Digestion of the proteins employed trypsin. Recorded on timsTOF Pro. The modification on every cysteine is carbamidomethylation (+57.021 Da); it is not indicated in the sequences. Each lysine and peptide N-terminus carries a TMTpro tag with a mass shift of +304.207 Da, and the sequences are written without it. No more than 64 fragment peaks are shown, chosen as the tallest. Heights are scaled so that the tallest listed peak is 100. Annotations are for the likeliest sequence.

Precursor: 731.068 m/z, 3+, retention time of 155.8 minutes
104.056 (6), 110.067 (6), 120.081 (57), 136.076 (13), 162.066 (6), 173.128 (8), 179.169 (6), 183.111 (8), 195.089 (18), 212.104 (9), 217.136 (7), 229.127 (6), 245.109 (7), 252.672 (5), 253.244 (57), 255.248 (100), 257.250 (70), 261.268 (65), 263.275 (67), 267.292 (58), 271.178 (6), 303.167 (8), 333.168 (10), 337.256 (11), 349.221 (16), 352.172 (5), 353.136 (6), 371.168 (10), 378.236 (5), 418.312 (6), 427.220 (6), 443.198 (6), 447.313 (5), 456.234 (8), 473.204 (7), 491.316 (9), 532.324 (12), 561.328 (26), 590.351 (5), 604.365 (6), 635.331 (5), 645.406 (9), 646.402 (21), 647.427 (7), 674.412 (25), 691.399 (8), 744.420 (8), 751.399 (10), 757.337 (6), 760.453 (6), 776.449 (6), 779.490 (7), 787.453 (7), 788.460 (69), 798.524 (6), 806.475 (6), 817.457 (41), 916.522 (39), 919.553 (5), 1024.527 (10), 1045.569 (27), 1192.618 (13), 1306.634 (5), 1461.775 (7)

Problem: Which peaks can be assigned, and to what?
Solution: 532.324 = y4, 645.406 = y5 +I, 817.457 = y7 +GD, 916.522 = y8 +V, 1045.569 = y9 +E, 1192.618 = y10 +F, 561.328 = b4, 674.412 = b5 +L, 788.460 = b6 +N, 271.178 = y2-NH3, 120.081 = F immonium

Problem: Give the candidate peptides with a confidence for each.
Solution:
  AAGGLNPNFEVGDIMLIR | 99%

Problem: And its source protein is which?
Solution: Purine nucleoside phosphorylase (Pnp, A0A061ILE8), residues 173 to 190 (other genes whose proteins hold it: 1).